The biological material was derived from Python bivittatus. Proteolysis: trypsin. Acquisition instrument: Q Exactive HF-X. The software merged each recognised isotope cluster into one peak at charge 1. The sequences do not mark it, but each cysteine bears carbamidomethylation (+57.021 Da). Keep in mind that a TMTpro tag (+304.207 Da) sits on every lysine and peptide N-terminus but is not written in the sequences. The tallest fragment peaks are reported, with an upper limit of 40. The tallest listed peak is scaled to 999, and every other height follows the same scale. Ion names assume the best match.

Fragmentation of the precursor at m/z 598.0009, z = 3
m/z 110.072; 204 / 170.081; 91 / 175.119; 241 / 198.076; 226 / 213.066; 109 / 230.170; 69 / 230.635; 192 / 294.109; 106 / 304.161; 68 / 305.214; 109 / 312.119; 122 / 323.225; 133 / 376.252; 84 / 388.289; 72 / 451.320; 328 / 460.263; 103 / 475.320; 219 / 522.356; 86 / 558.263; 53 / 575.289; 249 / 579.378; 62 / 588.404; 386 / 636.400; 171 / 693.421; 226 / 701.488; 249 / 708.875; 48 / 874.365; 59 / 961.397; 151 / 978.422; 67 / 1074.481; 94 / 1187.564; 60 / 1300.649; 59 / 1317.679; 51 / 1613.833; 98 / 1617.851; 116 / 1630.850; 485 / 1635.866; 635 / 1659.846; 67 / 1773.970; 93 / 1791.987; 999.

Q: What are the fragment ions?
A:
175.119,y1
230.635,y3++
304.161,y2
305.214,cleaved tag
376.252,b1
460.263,y3
475.320,b2
558.263,y4-NH3
575.289,y4
588.404,b3
701.488,b4
708.875,y12++
874.365,y7-NH3
961.397,y8-NH3
978.422,y8
1074.481,y9-NH3
1187.564,y10-NH3
1300.649,y11-NH3
1317.679,y11
1791.987,p

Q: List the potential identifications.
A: AVLLLSNSDDRER (prob. 99%)